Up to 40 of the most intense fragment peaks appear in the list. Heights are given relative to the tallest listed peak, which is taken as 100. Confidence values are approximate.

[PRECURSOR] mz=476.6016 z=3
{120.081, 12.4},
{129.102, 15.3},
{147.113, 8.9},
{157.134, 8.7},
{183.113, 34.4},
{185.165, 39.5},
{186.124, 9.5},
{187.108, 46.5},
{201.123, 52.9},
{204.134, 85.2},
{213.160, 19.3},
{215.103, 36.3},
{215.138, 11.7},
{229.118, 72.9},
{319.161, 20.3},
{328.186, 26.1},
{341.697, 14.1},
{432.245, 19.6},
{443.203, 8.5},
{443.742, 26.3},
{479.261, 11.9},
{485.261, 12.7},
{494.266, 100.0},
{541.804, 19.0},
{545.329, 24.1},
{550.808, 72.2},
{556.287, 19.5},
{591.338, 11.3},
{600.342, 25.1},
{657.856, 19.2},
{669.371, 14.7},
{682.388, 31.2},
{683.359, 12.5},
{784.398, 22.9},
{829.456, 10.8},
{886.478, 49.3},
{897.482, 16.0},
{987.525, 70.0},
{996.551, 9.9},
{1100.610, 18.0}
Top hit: LDVLTGFHLLDGK (confidence 99%)
Mods: none
Calculated mass: 1426.7820 Da
Share of listed intensity explained: 89%
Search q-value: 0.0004
Observed mass: 1426.783 Da
Termini: one end was not made by the enzyme
Order not shown by the fragments: none
Assignments:
| m/z | ion |
|---|---|
| 147.113 | y1 |
| 204.134 | y2 |
| 319.161 | y3 |
| 432.245 | y4 |
| 545.329 | y5 |
| 682.388 | y6 |
| 341.697 | y6^2+ |
| 829.456 | y7 |
| 886.478 | y8 |
| 443.742 | y8^2+ |
| 987.525 | y9 |
| 494.266 | y9^2+ |
| 1100.610 | y10 |
| 550.808 | y10^2+ |
| 600.342 | y11^2+ |
| 657.856 | y12^2+ |
| 229.118 | b2 |
| 328.186 | b3 |
| 996.551 | b9 |
| 129.102 | y1-18 |
| 186.124 | y2-18 |
| 187.108 | y2-17 |
| 485.261 | y9-18^2+ |
| 541.804 | y10-18^2+ |
| 591.338 | y11-18^2+ |
| 201.123 | a2 |
| 185.165 | VL-28 internal |
| 213.160 | VL internal |
| 215.103 | DV internal |
| 215.138 | LT internal |
| 443.203 | TGFH internal |
| 479.261 | HLLD internal |
| 120.081 | imm F |

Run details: Data were collected with HCD fragmentation on Orbitrap Fusion ETD. The peptides are synthetic standards.